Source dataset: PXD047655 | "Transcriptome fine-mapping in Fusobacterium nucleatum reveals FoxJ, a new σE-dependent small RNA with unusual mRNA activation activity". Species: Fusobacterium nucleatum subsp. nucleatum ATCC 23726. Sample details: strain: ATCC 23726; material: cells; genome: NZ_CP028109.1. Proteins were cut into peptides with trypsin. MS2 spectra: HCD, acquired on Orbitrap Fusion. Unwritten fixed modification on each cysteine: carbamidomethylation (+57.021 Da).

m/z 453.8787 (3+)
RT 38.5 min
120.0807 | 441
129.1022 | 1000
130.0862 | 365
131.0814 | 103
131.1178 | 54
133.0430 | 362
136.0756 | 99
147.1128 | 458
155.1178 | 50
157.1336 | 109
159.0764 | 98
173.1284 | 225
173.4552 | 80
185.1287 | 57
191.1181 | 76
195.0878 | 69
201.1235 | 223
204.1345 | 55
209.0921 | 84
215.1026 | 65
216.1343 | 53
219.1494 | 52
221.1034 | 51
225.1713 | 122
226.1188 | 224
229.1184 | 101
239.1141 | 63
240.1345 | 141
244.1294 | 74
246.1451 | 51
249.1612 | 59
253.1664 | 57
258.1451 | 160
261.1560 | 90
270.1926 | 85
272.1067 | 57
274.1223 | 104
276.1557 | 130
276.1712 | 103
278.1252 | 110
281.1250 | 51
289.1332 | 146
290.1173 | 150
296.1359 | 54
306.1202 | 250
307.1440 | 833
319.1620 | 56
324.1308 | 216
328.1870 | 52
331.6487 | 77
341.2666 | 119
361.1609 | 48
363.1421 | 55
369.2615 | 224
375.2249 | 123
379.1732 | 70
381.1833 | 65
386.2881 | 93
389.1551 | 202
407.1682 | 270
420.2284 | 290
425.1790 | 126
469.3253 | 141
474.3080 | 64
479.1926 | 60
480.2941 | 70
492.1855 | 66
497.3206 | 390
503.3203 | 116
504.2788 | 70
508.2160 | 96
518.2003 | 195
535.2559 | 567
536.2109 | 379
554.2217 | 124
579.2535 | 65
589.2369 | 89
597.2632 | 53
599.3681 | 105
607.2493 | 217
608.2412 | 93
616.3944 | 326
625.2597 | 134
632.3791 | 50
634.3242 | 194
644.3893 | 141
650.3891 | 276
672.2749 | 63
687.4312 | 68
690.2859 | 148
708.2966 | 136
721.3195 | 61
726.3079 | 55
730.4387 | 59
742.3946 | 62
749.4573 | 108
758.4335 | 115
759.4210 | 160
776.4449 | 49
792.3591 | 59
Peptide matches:
1. EGHTEATVDLCK (high, 99%)
Monoisotopic mass: 1358.6136 Da
Error: +0.5 ppm
Matched intensity: 43%
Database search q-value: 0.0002
Protein match: Riboflavin biosynthesis protein RibBA (ribA, D5RAX5)
Precursor neutral mass: 1358.614 Da
Residues the ladder does not order: E1-H3
Peak assignments: y1-H2O 129.1022, y1-NH3 130.0862, imm. C(cam) 133.0430, y1 147.1128, a2 159.0764, y2-H2O 289.1332, y2-NH3 290.1173, a3 296.1359, b3-H2O 306.1202, y2 307.1440, b3 324.1308, VDL internal 328.1870, b4-H2O 407.1682, y3 420.2284, b4 425.1790, y4 535.2559, b5-H2O 536.2109, b5 554.2217, a6 597.2632, b6 625.2597, y5 634.3242, b7-H2O 708.2966, b7 726.3079
Probable co-eluting peptide: RLVQFNK [z=2] - y2 261.1560, b2 270.1926, b3 369.2615, b4 497.3206, b5 644.3893, b6 758.4335